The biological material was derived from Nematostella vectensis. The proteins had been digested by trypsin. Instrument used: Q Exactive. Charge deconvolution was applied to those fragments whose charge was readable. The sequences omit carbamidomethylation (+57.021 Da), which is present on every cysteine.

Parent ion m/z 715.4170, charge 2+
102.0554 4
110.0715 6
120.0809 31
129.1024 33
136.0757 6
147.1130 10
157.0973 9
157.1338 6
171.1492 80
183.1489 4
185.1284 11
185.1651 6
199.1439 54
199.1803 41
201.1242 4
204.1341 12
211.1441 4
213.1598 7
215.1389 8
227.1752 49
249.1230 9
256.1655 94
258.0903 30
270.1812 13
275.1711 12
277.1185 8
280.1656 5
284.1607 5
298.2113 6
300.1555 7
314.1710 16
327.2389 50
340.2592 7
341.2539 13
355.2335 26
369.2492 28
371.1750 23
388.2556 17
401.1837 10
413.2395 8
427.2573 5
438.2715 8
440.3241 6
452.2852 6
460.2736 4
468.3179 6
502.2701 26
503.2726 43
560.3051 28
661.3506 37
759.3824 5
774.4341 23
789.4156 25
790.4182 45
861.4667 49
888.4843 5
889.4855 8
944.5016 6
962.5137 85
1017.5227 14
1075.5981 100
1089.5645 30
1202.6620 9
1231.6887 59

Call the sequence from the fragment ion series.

Precursor record: m/z 715.4170 | charge 2+ | neutral mass 1428.819 Da.

The y series goes from the C-terminus, and its starting value is water plus a proton (19.018):
y1 147.1130: +128.0952 = K
y2 204.1341: +57.0211 = G
y3 275.1711: +71.0370 = A
y4 388.2556: +113.0845 = L/I
y6 560.3051: +172.0495 = maybe D + G; order not shown
y7 661.3506: +101.0455 = T
y8 774.4341: +113.0835 = L/I
y9 861.4667: +87.0326 = S
y10 962.5137: +101.0470 = T
y11 1075.5981: +113.0844 = L/I
y? 1231.6887: +156.0906 = maybe R, or G + V; order not shown
Taking the last y ion from MH+ leaves 198.14 = a gap consistent with V + V

b series, reading in from the N-terminus, initial value a proton (1.007):
b2 199.1439: +198.1366 = a gap consistent with V + V
b3 256.1655: +57.0216 = G
b4 355.2335: +99.0680 = V
b5 468.3179: +113.0844 = L/I

These singly charged ions give only part of the sequence: (198.1366 Da)GVLTSLT(172.0495 Da)LAGK. L = Leu or Ile.

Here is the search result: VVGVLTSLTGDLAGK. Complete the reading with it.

198.1366 Da is VV, whose residues add up to 198.137.
172.0495 Da is GD, whose residues add up to 172.048.
The whole peptide comes to 1428.819 Da, against 1428.819 measured.

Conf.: 0.99
Peak identities:
147.1130 y(1) +K
204.1341 y(2) +G
275.1711 y(3) +A
388.2556 y(4) +L
560.3051 y(6) +GD
661.3506 y(7) +T
774.4341 y(8) +L
861.4667 y(9) +S
962.5137 y(10) +T
1075.5981 y(11) +L
1231.6887 y(13) +GV
199.1439 b(2) +VV
256.1655 b(3) +G
355.2335 b(4) +V
468.3179 b(5) +L
129.1024 y(1)-H2O
944.5016 y(10)-H2O
171.1492 a(2)
327.2389 a(4)
440.3241 a(5)
157.0973 int(VG)
157.1338 int(LA-CO)
185.1284 int(LA)
185.1651 int(VL-CO)
201.1242 int(SL)
213.1598 int(VL)
215.1389 int(LT)
270.1812 int(GVL)
300.1555 int(DLA)
369.2492 int(VGVL)